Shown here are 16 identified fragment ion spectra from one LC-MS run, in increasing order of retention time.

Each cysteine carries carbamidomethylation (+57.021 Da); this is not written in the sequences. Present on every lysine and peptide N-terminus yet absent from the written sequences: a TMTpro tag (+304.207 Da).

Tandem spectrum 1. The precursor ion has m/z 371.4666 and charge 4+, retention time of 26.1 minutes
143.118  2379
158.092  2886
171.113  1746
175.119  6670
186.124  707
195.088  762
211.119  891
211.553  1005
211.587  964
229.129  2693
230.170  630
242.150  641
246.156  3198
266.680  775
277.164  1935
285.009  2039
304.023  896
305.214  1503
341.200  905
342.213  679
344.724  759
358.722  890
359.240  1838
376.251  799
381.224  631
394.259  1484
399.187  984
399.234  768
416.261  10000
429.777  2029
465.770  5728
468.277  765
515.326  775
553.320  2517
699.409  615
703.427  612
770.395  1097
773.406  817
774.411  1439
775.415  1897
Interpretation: ARPSVDHGLAR
Posterior probability: 0.99
Elemental formula: C57[13C]7H108N20[15N]2O18 | Explained intensity: 72% | Observed mass: 1481.837 Da
Matched peaks: 175.119 [y1]; 246.156 [y2]; 359.240 [y3]; 416.261 [y4]; 553.320 [y5]; 277.164 [y5²⁺]; 376.251 [b1]; 266.680 [b2²⁺]; 358.722 [b4²⁺]; 465.770 [b6²⁺]; 158.092 [y1-NH3]; 229.129 [y2-NH3]; 342.213 [y3-NH3]; 399.234 [y4-NH3]; 515.326 [b2-NH3]; 699.409 [b4-NH3]; 143.118 [int(GL-CO)]; 171.113 [int(GL)]; 195.088 [int(HG)]; 242.150 [int(GLA)]; 399.187 [int(PSVD)]; 305.214 [intact tag]

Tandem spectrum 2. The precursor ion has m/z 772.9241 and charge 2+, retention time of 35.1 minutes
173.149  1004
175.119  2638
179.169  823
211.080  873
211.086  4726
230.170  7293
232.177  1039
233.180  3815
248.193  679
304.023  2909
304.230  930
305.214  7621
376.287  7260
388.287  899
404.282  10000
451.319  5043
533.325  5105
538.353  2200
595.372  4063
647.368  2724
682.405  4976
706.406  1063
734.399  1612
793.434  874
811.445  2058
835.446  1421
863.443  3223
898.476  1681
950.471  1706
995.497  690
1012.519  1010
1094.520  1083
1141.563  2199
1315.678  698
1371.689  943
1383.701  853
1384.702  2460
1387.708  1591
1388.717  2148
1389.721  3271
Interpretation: VENSESGSK
Posterior probability: 0.99
Elemental formula: C52[13C]14H111N13[15N]4O24 | Explained intensity: 63% | Observed mass: 1543.834 Da
Matched peaks: 451.319 [y1]; 538.353 [y2]; 595.372 [y3]; 682.405 [y4]; 811.445 [y5]; 898.476 [y6]; 1012.519 [y7]; 1141.563 [y8]; 404.282 [b1]; 533.325 [b2]; 647.368 [b3]; 734.399 [b4]; 863.443 [b5]; 950.471 [b6]; 1094.520 [b8]; 793.434 [y5-H2O]; 995.497 [y7-NH3]; 376.287 [a1]; 706.406 [a4]; 835.446 [a5]; 305.214 [intact tag]

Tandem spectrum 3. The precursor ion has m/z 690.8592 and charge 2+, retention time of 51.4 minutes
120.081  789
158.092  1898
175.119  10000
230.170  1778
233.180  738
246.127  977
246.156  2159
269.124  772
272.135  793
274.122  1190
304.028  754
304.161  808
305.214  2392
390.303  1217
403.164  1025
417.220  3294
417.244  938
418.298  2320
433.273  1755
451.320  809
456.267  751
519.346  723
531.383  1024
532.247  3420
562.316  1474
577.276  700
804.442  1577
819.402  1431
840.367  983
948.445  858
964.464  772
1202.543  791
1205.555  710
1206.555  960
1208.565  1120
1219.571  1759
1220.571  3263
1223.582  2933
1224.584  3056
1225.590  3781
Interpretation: QEELCLER
Posterior probability: 0.99
Elemental formula: C51[13C]7H98N14[15N]2O20S | Explained intensity: 37% | Observed mass: 1379.704 Da
Matched peaks: 175.119 [y1]; 304.161 [y2]; 417.244 [y3]; 577.276 [y4]; 819.402 [y6]; 948.445 [y7]; 433.273 [b1]; 562.316 [b2]; 804.442 [b4]; 964.464 [b5]; 158.092 [y1-NH3]; 403.164 [int(ELC)]; 305.214 [intact tag]

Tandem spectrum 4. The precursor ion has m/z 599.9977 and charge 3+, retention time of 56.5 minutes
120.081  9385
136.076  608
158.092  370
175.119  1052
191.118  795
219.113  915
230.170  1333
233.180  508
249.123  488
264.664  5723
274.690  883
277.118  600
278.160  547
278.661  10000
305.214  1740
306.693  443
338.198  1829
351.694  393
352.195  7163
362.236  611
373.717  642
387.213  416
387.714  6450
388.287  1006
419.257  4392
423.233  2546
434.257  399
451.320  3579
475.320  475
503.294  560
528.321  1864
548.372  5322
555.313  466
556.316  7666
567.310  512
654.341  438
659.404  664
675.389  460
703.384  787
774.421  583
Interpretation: GGHFAAFEEPK
Posterior probability: 0.99
Elemental formula: C71[13C]14H126N16[15N]4O22 | Explained intensity: 79% | Observed mass: 1796.971 Da
Matched peaks: 451.320 [y1]; 548.372 [y2]; 274.690 [y2²⁺]; 362.236 [b1]; 419.257 [b2]; 556.316 [b3]; 278.661 [b3²⁺]; 703.384 [b4]; 352.195 [b4²⁺]; 774.421 [b5]; 387.714 [b5²⁺]; 423.233 [b6²⁺]; 659.404 [y3-H2O]; 528.321 [a3]; 675.389 [a4]; 191.118 [int(FA-CO)]; 219.113 [int(FA)]; 249.123 [int(FE-CO)]; 277.118 [int(FE)]; 120.081 [immonium F]; 305.214 [intact tag]

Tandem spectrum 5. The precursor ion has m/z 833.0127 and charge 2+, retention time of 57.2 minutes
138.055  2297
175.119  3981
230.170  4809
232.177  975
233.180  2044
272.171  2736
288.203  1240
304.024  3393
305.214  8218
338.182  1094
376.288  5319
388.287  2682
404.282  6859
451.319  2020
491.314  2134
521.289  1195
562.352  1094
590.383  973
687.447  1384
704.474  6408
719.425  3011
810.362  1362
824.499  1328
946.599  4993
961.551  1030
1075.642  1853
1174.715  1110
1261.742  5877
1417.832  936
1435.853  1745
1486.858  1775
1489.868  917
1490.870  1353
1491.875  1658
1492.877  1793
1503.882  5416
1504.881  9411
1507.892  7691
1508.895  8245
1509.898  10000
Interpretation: VSVEIEKPR
Posterior probability: 0.99
Elemental formula: C62[13C]14H131N15[15N]4O21 | Explained intensity: 43% | Observed mass: 1664.011 Da
Matched peaks: 175.119 [y1]; 272.171 [y2]; 704.474 [y3]; 946.599 [y5]; 1075.642 [y6]; 1174.715 [y7]; 1261.742 [y8]; 404.282 [b1]; 491.314 [b2]; 590.383 [b3]; 719.425 [b4]; 961.551 [b6]; 687.447 [y3-NH3]; 376.288 [a1]; 824.499 [parent-NH3²⁺]; 305.214 [intact tag]

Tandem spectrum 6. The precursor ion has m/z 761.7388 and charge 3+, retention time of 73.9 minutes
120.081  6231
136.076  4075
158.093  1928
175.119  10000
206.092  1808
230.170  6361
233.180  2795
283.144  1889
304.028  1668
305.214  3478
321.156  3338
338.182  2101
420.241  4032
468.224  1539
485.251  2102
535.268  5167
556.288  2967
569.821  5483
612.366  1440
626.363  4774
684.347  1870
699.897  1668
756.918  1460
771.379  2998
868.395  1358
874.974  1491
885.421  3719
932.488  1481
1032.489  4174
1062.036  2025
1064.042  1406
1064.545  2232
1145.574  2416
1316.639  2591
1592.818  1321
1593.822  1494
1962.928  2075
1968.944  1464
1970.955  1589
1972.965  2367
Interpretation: DDKGNLFNSQAFYR
Posterior probability: 0.99
Elemental formula: C90[13C]14H157N23[15N]4O30 | Explained intensity: 72% | Observed mass: 2282.195 Da
Matched peaks: 175.119 [y1]; 338.182 [y2]; 485.251 [y3]; 556.288 [y4]; 684.347 [y5]; 771.379 [y6]; 885.421 [y7]; 1032.489 [y8]; 1145.574 [y9]; 1316.639 [y11]; 874.974 [y12²⁺]; 932.488 [y13²⁺]; 420.241 [b1]; 535.268 [b2]; 569.821 [b5²⁺]; 626.363 [b6²⁺]; 699.897 [b7²⁺]; 756.918 [b8²⁺]; 158.093 [y1-NH3]; 321.156 [y2-NH3]; 468.224 [y3-NH3]; 868.395 [y7-NH3]; 120.081 [immonium F]; 136.076 [immonium Y]; 305.214 [intact tag]

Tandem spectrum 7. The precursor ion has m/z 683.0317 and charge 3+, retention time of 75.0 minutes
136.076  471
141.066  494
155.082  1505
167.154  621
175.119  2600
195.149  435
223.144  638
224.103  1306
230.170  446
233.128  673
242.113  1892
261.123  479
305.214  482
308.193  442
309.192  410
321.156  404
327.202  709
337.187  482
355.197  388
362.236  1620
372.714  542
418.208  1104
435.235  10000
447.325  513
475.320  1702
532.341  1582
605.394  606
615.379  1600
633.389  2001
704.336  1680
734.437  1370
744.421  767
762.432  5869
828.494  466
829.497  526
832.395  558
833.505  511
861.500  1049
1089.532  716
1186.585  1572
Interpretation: GLGTEVPGSLQGPDPYR
Posterior probability: 0.99
Elemental formula: C84[13C]7H144N22[15N]2O29 | Explained intensity: 88% | Observed mass: 2046.073 Da
Matched peaks: 175.119 [y1]; 435.235 [y3]; 704.336 [y6]; 832.395 [y7]; 1089.532 [y10]; 1186.585 [y11]; 362.236 [b1]; 475.320 [b2]; 532.341 [b3]; 633.389 [b4]; 762.432 [b5]; 861.500 [b6]; 321.156 [y2-NH3]; 418.208 [y3-NH3]; 615.379 [b4-H2O]; 744.421 [b5-H2O]; 447.325 [a2]; 605.394 [a4]; 734.437 [a5]; 833.505 [a6]; 155.082 [int(PG)]; 224.103 [int(PGS-H2O)]; 233.128 [int(PY-CO)]; 242.113 [int(PGS)]; 261.123 [int(PY)]; 355.197 [int(PGSL)]; 136.076 [immonium Y]; 305.214 [intact tag]

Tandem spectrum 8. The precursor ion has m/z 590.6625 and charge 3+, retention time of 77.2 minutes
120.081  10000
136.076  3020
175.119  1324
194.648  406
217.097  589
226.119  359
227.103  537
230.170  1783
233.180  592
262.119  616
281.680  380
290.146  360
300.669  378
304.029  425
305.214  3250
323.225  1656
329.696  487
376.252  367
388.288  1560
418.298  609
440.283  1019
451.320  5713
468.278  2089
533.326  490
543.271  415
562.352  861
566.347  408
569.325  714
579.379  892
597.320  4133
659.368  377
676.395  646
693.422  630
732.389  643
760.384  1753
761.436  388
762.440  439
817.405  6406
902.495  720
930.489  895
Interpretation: YEYGIFNQK
Posterior probability: 0.99
Elemental formula: C71[13C]14H126N14[15N]4O22 | Explained intensity: 76% | Observed mass: 1768.966 Da
Matched peaks: 451.320 [y1]; 579.379 [y2]; 693.422 [y3]; 468.278 [b1]; 597.320 [b2]; 760.384 [b3]; 817.405 [b4]; 930.489 [b5]; 562.352 [y2-NH3]; 281.680 [y2-NH3²⁺]; 676.395 [y3-NH3]; 440.283 [a1]; 569.325 [a2]; 732.389 [a3]; 902.495 [a5]; 262.119 [int(FN)]; 120.081 [immonium F]; 136.076 [immonium Y]; 305.214 [intact tag]

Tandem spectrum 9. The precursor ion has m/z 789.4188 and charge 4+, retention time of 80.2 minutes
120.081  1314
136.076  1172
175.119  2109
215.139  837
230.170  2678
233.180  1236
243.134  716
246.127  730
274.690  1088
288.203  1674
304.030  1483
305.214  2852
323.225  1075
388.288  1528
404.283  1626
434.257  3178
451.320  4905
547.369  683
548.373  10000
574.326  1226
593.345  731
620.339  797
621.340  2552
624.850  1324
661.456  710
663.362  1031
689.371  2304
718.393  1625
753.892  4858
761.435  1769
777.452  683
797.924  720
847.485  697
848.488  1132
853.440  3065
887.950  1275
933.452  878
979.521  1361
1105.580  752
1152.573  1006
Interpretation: KCSYTEEAQCIDGTIEIPK
Posterior probability: 0.99
Elemental formula: C118[13C]21H227N27[15N]6O44S2 | Explained intensity: 50% | Observed mass: 3153.646 Da
Matched peaks: 451.320 [y1]; 548.373 [y2]; 274.690 [y2²⁺]; 661.456 [y3]; 574.326 [b4²⁺]; 624.850 [b5²⁺]; 689.371 [b6²⁺]; 753.892 [b7²⁺]; 853.440 [b9²⁺]; 933.452 [b10²⁺]; 215.139 [int(TI)]; 243.134 [int(IE)]; 136.076 [immonium Y]; 305.214 [intact tag]

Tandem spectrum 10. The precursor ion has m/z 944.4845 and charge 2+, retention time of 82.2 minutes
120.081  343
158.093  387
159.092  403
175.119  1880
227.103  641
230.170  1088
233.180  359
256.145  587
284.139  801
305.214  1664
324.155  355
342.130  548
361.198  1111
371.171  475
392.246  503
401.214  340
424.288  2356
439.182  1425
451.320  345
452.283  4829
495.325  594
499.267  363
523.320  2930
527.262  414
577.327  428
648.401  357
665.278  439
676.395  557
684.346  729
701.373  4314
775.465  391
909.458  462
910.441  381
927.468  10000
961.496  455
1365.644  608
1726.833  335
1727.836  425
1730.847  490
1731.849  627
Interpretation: FAPPEDPEPWSGVR
Posterior probability: 0.90
Elemental formula: C81[13C]7H127N19[15N]2O25 | Explained intensity: 84% | Observed mass: 1886.954 Da
Matched peaks: 175.119 [y1]; 701.373 [y6]; 927.468 [y8]; 1365.644 [y12]; 452.283 [b1]; 523.320 [b2]; 961.496 [b6]; 158.093 [y1-NH3]; 401.214 [y4-NH3]; 684.346 [y6-NH3]; 909.458 [y8-H2O]; 910.441 [y8-NH3]; 424.288 [a1]; 495.325 [a2]; 227.103 [int(PE)]; 256.145 [int(PW-CO)]; 284.139 [int(PW)]; 324.155 [int(PPE)]; 342.130 [int(PED)]; 371.171 [int(PWS)]; 439.182 [int(PPED)]; 527.262 [int(PWSGV)]; 665.278 [int(PPEDPE)]; 120.081 [immonium F]; 159.092 [immonium W]; 305.214 [intact tag]

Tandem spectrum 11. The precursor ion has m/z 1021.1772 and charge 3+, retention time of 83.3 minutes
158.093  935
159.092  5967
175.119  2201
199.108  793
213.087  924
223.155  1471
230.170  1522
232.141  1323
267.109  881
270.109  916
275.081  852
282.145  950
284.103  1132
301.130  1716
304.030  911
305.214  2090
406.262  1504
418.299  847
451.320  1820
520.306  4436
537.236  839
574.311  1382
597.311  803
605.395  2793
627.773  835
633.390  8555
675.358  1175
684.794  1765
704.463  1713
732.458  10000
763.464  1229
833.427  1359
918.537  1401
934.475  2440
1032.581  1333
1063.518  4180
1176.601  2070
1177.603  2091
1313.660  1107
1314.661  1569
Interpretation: TNLVWNCPTTQEHIETSATGWVGR
Posterior probability: 0.99
Elemental formula: C127[13C]7H206N36[15N]2O42S | Explained intensity: 80% | Observed mass: 3060.510 Da
Matched peaks: 175.119 [y1]; 232.141 [y2]; 574.311 [y5]; 675.358 [y6]; 833.427 [y8]; 934.475 [y9]; 1063.518 [y10]; 1176.601 [y11]; 1313.660 [y12]; 406.262 [b1]; 520.306 [b2]; 633.390 [b3]; 732.458 [b4]; 918.537 [b5]; 1032.581 [b6]; 158.093 [y1-NH3]; 605.395 [a3]; 704.463 [a4]; 199.108 [int(PT)]; 267.109 [int(EH)]; 275.081 [int(NC)]; 301.130 [int(WN)]; 159.092 [immonium W]; 305.214 [intact tag]; 1177.603 [y11 isotope]; 1314.661 [y12 isotope]

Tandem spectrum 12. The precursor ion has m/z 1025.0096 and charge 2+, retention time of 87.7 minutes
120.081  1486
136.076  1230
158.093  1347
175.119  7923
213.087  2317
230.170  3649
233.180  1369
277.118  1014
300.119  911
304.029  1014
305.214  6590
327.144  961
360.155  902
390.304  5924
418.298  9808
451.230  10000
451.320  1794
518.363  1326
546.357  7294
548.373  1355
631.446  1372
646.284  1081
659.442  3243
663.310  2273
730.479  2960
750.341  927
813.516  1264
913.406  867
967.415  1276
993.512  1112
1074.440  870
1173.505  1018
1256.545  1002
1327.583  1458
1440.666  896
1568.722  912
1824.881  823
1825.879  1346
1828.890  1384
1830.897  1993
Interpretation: LQLAM(+15.99)VCYSPDFER
Posterior probability: 0.99
Elemental formula: C84[13C]7H142N20[15N]2O27S2 | Explained intensity: 75% | Observed mass: 2048.005 Da
Matched peaks: 175.119 [y1]; 451.230 [y3]; 663.310 [y5]; 750.341 [y6]; 913.406 [y7]; 418.298 [b1]; 546.357 [b2]; 659.442 [b3]; 730.479 [b4]; 158.093 [y1-NH3]; 646.284 [y5-NH3]; 813.516 [b5-CH4SO]; 390.304 [a1]; 518.363 [a2]; 631.446 [a3]; 213.087 [int(PD)]; 277.118 [int(FE)]; 300.119 [int(SPD)]; 360.155 [int(PDF)]; 120.081 [immonium F]; 136.076 [immonium Y]; 305.214 [intact tag]

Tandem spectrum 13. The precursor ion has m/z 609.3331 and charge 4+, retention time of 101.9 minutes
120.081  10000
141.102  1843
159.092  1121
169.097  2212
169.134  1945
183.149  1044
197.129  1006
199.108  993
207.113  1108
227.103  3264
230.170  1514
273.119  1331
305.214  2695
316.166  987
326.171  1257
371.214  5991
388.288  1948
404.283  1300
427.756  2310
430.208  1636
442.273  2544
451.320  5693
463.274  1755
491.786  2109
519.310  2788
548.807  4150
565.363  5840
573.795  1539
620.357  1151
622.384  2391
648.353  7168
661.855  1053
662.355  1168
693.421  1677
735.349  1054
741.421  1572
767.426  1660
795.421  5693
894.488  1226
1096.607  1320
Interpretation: VDEFVTGNLSFDQINK
Posterior probability: 0.90
Elemental formula: C97[13C]14H174N22[15N]4O34 | Explained intensity: 47% | Observed mass: 2433.303 Da
Matched peaks: 451.320 [y1]; 565.363 [y2]; 404.283 [b1]; 519.310 [b2]; 648.353 [b3]; 795.421 [b4]; 894.488 [b5]; 620.357 [a3]; 767.426 [a4]; 273.119 [int(TGN)]; 120.081 [immonium F]; 305.214 [intact tag]

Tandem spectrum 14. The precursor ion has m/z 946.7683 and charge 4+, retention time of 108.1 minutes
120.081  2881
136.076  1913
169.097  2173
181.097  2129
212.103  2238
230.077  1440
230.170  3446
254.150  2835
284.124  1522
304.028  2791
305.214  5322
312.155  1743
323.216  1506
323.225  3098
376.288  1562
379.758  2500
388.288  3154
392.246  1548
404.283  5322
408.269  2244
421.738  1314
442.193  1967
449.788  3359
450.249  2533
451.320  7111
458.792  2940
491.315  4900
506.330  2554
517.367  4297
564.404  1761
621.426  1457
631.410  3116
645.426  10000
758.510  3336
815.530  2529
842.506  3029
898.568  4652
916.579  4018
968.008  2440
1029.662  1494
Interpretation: VIQLGTLVDNLTVDPATGDILAGCHPNPM(+15.99)K
Posterior probability: 0.90
Elemental formula: C153[13C]14H277N39[15N]4O51S2 | Explained intensity: 51% | Observed mass: 3783.044 Da
Matched peaks: 451.320 [y1]; 404.283 [b1]; 517.367 [b2]; 645.426 [b3]; 758.510 [b4]; 815.530 [b5]; 916.579 [b6]; 1029.662 [b7]; 631.410 [y3-CH4SO]; 842.506 [y5-CH4SO]; 898.568 [b6-H2O]; 376.288 [a1]; 284.124 [int(DPA)]; 312.155 [int(VDP)]; 442.193 [int(PATGD)]; 305.214 [intact tag]

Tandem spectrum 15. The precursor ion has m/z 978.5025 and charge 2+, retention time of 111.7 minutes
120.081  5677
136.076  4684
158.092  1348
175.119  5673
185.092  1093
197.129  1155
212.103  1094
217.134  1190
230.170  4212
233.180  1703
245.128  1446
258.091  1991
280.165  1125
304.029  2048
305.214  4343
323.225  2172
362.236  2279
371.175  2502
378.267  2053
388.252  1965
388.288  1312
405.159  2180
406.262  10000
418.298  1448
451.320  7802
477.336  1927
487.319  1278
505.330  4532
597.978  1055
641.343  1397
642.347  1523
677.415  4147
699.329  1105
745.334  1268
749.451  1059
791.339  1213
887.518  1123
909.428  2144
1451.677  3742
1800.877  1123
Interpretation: TVPFCSTFAAFFTR
Posterior probability: 0.90
Elemental formula: C86[13C]7H135N19[15N]2O23S | Explained intensity: 45% | Observed mass: 1954.990 Da
Matched peaks: 175.119 [y1]; 641.343 [y5]; 1451.677 [y12]; 406.262 [b1]; 505.330 [b2]; 749.451 [b4]; 158.092 [y1-NH3]; 487.319 [b2-H2O]; 378.267 [a1]; 477.336 [a2]; 405.159 [int(PFC)]; 120.081 [immonium F]; 305.214 [intact tag]

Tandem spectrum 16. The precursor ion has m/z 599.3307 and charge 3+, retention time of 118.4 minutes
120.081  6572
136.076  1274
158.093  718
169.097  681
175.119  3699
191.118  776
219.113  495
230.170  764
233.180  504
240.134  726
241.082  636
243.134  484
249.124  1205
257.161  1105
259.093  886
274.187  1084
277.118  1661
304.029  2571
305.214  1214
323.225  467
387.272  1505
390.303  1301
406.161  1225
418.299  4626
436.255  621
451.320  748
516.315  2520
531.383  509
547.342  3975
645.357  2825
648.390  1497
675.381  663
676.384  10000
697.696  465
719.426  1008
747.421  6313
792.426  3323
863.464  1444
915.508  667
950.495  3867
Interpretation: IEEAVSAFEELVR
Posterior probability: 0.99
Elemental formula: C74[13C]7H131N17[15N]2O26 | Explained intensity: 87% | Observed mass: 1794.970 Da
Matched peaks: 175.119 [y1]; 274.187 [y2]; 387.272 [y3]; 516.315 [y4]; 645.357 [y5]; 792.426 [y6]; 863.464 [y7]; 950.495 [y8]; 418.299 [b1]; 547.342 [b2]; 676.384 [b3]; 747.421 [b4]; 158.093 [y1-NH3]; 257.161 [y2-NH3]; 915.508 [b6-H2O]; 390.303 [a1]; 648.390 [a3]; 719.426 [a4]; 191.118 [int(AF-CO)]; 219.113 [int(AF)]; 241.082 [int(EE-H2O)]; 243.134 [int(EL)]; 249.124 [int(FE-CO)]; 259.093 [int(EE)]; 277.118 [int(FE)]; 406.161 [int(FEE)]; 120.081 [immonium F]; 305.214 [intact tag]

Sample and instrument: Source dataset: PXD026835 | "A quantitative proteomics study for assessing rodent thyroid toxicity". The sample originates from Rattus norvegicus. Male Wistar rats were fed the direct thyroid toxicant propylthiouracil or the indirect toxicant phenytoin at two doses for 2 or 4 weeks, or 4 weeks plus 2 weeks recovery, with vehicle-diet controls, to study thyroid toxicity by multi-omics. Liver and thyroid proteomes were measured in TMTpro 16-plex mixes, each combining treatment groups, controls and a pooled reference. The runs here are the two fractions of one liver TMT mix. Sample details: strain: Wistar (RjHan:WI), male; material: liver; fraction: 2. The protease here was trypsin. How were the spectra acquired? On Q Exactive HF, using HCD.